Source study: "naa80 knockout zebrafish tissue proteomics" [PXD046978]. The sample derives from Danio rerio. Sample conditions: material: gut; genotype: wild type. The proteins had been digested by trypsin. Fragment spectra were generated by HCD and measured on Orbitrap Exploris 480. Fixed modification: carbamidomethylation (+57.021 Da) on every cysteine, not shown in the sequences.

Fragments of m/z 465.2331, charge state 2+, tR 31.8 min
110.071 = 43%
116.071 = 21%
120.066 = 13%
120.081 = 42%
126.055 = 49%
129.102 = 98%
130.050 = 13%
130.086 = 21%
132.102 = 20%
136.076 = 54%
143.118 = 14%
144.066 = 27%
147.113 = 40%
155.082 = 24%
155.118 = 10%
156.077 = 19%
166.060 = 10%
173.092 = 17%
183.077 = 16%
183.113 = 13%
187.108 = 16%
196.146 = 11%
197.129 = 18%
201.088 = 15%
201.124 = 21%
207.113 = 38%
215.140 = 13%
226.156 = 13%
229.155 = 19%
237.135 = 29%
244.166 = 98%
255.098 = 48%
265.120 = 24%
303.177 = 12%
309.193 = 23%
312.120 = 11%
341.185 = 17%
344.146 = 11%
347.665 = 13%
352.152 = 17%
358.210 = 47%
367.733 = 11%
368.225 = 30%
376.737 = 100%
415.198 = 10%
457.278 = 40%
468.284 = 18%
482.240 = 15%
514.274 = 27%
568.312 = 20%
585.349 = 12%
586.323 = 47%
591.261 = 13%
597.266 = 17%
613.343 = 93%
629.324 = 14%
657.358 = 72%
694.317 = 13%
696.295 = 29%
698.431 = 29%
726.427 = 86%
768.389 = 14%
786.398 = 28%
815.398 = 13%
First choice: (ac)-TEAEVNPK
Posterior probability: 0.99
Mods: acetylation on the N-terminus; Precursor mass error: +1.6 ppm; Bond coverage: 7 of 7; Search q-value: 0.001; Observed mass: 928.452 Da; Residues whose order the peaks leave open: none
Labelled peaks:
110.071 = 43% <none>
116.071 = 21% <a(1)>
120.066 = 13% <none>
120.081 = 42% <none>
126.055 = 49% <none>
129.102 = 98% <y(1)-H2O>
130.050 = 13% <none>
130.086 = 21% <y(1)-NH3>
132.102 = 20% <none>
136.076 = 54% <none>
143.118 = 14% <none>
144.066 = 27% <b(1)>
147.113 = 40% <y(1)>
155.082 = 24% <none>
155.118 = 10% <none>
156.077 = 19% <none>
166.060 = 10% <none>
173.092 = 17% <none>
183.077 = 16% <none>
183.113 = 13% <none>
187.108 = 16% <none>
196.146 = 11% <none>
197.129 = 18% <none>
201.088 = 15% <none>
201.124 = 21% <none>
207.113 = 38% <none>
215.140 = 13% <none>
226.156 = 13% <y(2)-H2O>
229.155 = 19% <none>
237.135 = 29% <none>
244.166 = 98% <y(2)>
255.098 = 48% <b(2)-H2O>
265.120 = 24% <none>
303.177 = 12% <none>
309.193 = 23% <none>
312.120 = 11% <none>
341.185 = 17% <y(3)-NH3>
344.146 = 11% <b(3)>
347.665 = 13% <none>
352.152 = 17% <none>
358.210 = 47% <y(3)>
367.733 = 11% <none>
368.225 = 30% <none>
376.737 = 100% <none>
415.198 = 10% <none>
457.278 = 40% <y(4)>
468.284 = 18% <none>
482.240 = 15% <none>
514.274 = 27% <none>
568.312 = 20% <y(5)-H2O>
585.349 = 12% <none>
586.323 = 47% <y(5)>
591.261 = 13% <none>
597.266 = 17% <none>
613.343 = 93% <none>
629.324 = 14% <none>
657.358 = 72% <y(6)>
694.317 = 13% <none>
696.295 = 29% <none>
698.431 = 29% <none>
726.427 = 86% <none>
768.389 = 14% <y(7)-H2O>
786.398 = 28% <y(7)>
815.398 = 13% <none>